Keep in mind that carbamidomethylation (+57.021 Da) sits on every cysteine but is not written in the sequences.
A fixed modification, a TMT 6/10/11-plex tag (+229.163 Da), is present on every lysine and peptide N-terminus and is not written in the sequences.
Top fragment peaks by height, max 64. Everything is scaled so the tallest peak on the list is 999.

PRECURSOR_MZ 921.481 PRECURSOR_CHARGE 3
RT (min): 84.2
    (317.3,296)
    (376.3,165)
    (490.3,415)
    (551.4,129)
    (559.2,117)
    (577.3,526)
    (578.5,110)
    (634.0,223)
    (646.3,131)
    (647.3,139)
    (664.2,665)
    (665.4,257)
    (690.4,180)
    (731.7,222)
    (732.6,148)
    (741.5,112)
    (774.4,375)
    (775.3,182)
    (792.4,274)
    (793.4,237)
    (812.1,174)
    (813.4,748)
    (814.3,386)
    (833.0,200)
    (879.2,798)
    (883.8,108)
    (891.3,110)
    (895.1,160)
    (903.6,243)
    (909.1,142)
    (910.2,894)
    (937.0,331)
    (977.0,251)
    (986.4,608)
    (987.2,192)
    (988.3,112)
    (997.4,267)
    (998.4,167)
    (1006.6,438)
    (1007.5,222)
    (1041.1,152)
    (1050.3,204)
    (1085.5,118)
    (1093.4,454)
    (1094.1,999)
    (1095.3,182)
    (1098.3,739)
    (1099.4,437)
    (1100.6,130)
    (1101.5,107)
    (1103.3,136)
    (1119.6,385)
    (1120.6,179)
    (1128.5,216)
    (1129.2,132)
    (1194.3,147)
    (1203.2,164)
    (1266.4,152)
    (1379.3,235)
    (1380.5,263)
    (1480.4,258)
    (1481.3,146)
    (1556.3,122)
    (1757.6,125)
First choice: SPGPDEGQTPALTYIDVQSSNK
Probability: 99%
Alternatives: nothing close
PTMs: only the fixed ones; Calculated mass: 2761.4176 Da; Explained intensity: 57%; Bond coverage: 13 of 21; Source protein: Protein FAM135B (Fam135b, Q9DAI6); Order not shown by the fragments: P2-Q8, P10-A11, T13-Y14
Annotation:
    (317.3,296) b1
    (376.3,165) y1
    (490.3,415) y2
    (551.4,129) ?
    (559.2,117) y3-H2O
    (577.3,526) y3
    (578.5,110) y3 isotope
    (634.0,223) b11²⁺
    (646.3,131) y4-H2O
    (647.3,139) y4-NH3
    (664.2,665) y4
    (665.4,257) ?
    (690.4,180) b12²⁺
    (731.7,222) ?
    (732.6,148) ?
    (741.5,112) ?
    (774.4,375) y5-H2O
    (775.3,182) y5-H2O isotope
    (792.4,274) y5
    (793.4,237) ?
    (812.1,174) ?
    (813.4,748) b14-H2O²⁺
    (814.3,386) ?
    (833.0,200) y13²⁺
    (879.2,798) b15²⁺
    (883.8,108) y14²⁺
    (891.3,110) y6
    (895.1,160) ?
    (903.6,243) ?
    (909.1,142) ?
    (910.2,894) ?
    (937.0,331) ?
    (977.0,251) b17-H2O²⁺
    (986.4,608) b17²⁺
    (987.2,192) ?
    (988.3,112) ?
    (997.4,267) b8
    (998.4,167) b8 isotope
    (1006.6,438) y7
    (1007.5,222) y7 isotope
    (1041.1,152) ?
    (1050.3,204) b18²⁺
    (1085.5,118) ?
    (1093.4,454) b19²⁺
    (1094.1,999) ?
    (1095.3,182) ?
    (1098.3,739) y18²⁺ or b9
    (1099.4,437) ?
    (1100.6,130) ?
    (1101.5,107) ?
    (1103.3,136) ?
    (1119.6,385) y8
    (1120.6,179) y8 isotope
    (1128.5,216) ?
    (1129.2,132) ?
    (1194.3,147) b21²⁺
    (1203.2,164) ?
    (1266.4,152) b11
    (1379.3,235) ?
    (1380.5,263) ?
    (1480.4,258) ?
    (1481.3,146) ?
    (1556.3,122) ?
    (1757.6,125) ?

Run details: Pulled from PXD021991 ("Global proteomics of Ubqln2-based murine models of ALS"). The study covers Homo sapiens and Mus musculus. Digestion was done with trypsin. Spectra were acquired by CID fragmentation. Fragments were measured at unit resolution, so match them within 0.5 m/z.